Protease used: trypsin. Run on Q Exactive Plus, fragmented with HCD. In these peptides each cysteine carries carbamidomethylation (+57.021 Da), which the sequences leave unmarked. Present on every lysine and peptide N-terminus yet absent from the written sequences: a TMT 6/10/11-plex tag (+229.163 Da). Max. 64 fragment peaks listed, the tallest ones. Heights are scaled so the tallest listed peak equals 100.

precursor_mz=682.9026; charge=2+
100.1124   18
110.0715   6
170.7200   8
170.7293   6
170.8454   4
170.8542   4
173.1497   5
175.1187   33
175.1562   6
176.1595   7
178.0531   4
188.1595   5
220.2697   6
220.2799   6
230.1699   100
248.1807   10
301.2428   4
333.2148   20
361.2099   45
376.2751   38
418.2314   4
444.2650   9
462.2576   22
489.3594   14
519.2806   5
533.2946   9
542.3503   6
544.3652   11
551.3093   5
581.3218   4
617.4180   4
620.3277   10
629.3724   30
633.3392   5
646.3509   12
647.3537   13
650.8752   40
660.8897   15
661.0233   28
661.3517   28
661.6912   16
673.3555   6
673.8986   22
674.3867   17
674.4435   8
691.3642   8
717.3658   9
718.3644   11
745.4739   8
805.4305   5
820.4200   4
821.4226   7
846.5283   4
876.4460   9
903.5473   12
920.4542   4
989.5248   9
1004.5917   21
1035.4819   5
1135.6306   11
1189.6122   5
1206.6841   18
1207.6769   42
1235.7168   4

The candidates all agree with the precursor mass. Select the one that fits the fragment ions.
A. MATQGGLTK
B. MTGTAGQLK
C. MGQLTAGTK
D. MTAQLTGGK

Answer: B, MTGTAGQLK. Matches among the b and y ions: 7 for A, 15 for B, 5 for C and 8 for D.

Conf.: very strong
Interpreted peaks:
* 230.1699 = whole tag
* 361.2099 = b1
* 376.2751 = y1
* 462.2576 = b2
* 673.8986 = p-H2O²⁺
* 1004.5917 = y8
* 333.2148 = a1
* 674.3867 = p-NH3²⁺
* 489.3594 = y2
* 903.5473 = y7
* 620.3277 = b4
* 876.4460 = b7
* 989.5248 = b8
* 691.3642 = b5
* 674.4435 = y4
* 745.4739 = y5
* 673.3555 = b5-H2O
* 519.2806 = b3
* 617.4180 = y3
* 846.5283 = y6